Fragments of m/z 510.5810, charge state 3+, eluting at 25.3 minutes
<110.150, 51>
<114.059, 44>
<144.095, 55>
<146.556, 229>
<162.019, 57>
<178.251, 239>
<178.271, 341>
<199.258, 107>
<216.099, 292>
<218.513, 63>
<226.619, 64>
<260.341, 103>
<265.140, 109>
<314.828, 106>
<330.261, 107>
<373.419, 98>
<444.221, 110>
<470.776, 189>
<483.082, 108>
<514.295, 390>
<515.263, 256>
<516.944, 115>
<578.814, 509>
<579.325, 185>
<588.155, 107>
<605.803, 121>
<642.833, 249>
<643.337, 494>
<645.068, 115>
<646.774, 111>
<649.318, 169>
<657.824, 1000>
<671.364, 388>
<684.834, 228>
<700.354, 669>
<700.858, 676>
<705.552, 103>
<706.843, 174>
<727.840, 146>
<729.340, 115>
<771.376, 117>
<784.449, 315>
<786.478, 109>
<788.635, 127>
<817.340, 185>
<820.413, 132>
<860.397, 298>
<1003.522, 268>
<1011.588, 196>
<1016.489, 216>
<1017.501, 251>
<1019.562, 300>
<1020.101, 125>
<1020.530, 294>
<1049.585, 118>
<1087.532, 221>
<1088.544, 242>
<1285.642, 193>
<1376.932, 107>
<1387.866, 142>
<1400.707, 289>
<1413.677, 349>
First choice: TNPNARLRSEENE (prob. 0.99)
PTMs: none; Calculated monoisotopic mass: 1528.7230 Da; Precursor mass error: -1.2 ppm; Backbone bonds with an ion: 11 of 12; Species: Homo sapiens; Order not fixed by the main ion series: P3-N4
Matched peaks:
m/z 216.099: b2
m/z 444.221: c4
m/z 470.776: c8^2
m/z 514.295: c9^2
m/z 515.263: c5
m/z 578.814: c10^2
m/z 643.337: c11^2
m/z 649.318: y11-NH3^2
m/z 657.824: y11^2
m/z 671.364: c6
m/z 700.354: c12^2
m/z 700.858: c12^2 iso1
m/z 706.843: z12^2
m/z 784.449: c7
m/z 860.397: z7
m/z 1016.489: z8
m/z 1017.501: z8+H
m/z 1087.532: z9
m/z 1088.544: z9+H
m/z 1285.642: c11
m/z 1413.677: z12+H

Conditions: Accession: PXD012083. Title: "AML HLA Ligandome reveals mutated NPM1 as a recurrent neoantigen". Species sampled: Homo sapiens. The sample: clinical group: acute myeloid leukemia; extract: HLA-bound peptides (immunoprecipitation). Peptides analyzed as is, no protease digest. Fragmentation method: EThcD.